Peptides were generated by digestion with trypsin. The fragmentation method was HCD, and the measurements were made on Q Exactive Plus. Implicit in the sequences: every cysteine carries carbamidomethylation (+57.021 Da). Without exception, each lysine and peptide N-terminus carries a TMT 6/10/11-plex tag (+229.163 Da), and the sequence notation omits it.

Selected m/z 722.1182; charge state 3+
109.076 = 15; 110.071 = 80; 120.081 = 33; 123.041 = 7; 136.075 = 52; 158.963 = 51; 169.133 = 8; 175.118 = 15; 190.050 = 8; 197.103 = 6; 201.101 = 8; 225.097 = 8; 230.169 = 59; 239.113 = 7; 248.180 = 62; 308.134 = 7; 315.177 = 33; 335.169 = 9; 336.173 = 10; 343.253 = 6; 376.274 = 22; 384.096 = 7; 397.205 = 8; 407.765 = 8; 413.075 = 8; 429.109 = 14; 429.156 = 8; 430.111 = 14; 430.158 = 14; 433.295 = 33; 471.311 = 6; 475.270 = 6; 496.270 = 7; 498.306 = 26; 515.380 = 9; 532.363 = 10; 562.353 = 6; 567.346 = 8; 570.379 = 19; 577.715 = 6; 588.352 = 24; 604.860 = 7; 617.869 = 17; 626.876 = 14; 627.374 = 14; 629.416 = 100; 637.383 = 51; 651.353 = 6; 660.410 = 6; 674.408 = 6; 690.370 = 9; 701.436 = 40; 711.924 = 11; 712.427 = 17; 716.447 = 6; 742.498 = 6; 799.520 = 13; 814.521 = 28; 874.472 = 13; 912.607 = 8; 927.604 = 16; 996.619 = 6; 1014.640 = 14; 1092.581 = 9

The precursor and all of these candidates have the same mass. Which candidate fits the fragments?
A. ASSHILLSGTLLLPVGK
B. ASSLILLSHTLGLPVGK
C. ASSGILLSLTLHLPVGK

(B)
How many b and y ions does each candidate match? 7 for A, 15 for B and 7 for C.

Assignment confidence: confident
Marked peaks: H immonium 110.071, internal SH-CO 197.103, internal SH 225.097, tag ion 230.169, internal HT 239.113, y1 376.274, y2 433.295, b3 475.270, y3 532.363, b9-H2O++ 567.346, b4 588.352, b10-H2O++ 617.869, b10++ 626.876, b10++ iso1 627.374, y4 629.416, b11-H2O++ 674.408, b5 701.436, b12++ 711.924, b12++ iso1 712.427, precursor-NH3+++ 716.447, y5 742.498, y6 799.520, b6 814.521, y7 912.607, b7 927.604, b8-H2O 996.619, b8 1014.640